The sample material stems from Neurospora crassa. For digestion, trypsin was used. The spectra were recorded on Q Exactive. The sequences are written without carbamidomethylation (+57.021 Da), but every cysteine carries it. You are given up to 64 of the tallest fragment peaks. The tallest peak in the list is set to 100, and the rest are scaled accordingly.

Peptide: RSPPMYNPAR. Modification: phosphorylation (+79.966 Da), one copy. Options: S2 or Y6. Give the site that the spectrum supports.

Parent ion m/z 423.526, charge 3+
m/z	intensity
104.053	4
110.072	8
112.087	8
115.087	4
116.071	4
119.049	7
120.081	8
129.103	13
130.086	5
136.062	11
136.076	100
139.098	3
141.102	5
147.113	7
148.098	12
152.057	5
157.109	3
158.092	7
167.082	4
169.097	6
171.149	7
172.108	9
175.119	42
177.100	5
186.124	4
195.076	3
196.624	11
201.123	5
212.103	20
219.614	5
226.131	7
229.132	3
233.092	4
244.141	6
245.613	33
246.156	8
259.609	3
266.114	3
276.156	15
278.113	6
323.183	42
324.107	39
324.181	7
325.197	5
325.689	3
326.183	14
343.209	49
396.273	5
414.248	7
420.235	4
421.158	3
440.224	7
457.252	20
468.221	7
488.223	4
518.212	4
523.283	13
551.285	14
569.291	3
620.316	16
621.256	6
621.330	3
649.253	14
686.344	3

Looking at b2 at 324.107, y5 at 620.316 and b5 at 649.253, the match is with S2, not with Y6. The modification is placed on S2, which gives RS[Phospho]PPMYNPAR.

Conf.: 0.99
Peak identities:
104.05,immonium M
112.09,immonium R-NH3
136.08,immonium Y
141.10,int. PA-CO
157.11,y1-H2O
158.09,y1-NH3
169.10,int. PA
172.11,y3^2
175.12,y1
212.10,int. NP
226.13,b2-H3PO4
229.13,y4^2
246.16,y2
259.61,b4^2
278.11,int. YN
323.18,b3-H3PO4
324.11,b2
325.20,y3-H2O
326.18,y3-NH3
343.21,y3
420.24,b4-H3PO4
421.16,b3
440.22,y4-NH3
457.25,y4
518.21,b4
620.32,y5
621.26,a5
649.25,b5